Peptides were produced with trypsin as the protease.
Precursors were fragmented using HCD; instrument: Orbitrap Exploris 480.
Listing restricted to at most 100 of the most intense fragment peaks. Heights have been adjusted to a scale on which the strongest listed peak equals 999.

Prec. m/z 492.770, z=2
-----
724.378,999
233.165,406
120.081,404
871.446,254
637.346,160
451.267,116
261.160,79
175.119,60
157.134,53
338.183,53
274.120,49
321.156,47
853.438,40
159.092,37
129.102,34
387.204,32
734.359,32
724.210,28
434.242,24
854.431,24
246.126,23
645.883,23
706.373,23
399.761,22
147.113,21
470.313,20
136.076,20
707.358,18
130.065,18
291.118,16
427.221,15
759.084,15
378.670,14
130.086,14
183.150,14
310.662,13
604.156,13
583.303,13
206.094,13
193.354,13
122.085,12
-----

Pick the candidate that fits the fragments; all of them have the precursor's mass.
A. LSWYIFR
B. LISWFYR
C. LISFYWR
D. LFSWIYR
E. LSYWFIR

Final answer: D, LFSWIYR.

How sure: firm
Ions assigned: [(724.378, "y5"), (233.165, "a2"), (120.081, "F immonium"), (871.446, "y6"), (637.346, "y4"), (451.267, "y3"), (261.160, "b2"), (175.119, "y1"), (338.183, "y2"), (274.120, "SW internal"), (321.156, "y2-NH3"), (853.438, "y6-H2O"), (159.092, "W immonium"), (387.204, "SWI internal"), (434.242, "y3-NH3"), (246.126, "SW-CO internal"), (706.373, "y5-H2O"), (136.076, "Y immonium"), (707.358, "y5-NH3"), (427.221, "y6-H2O^2+"), (310.662, "y4-NH3^2+")]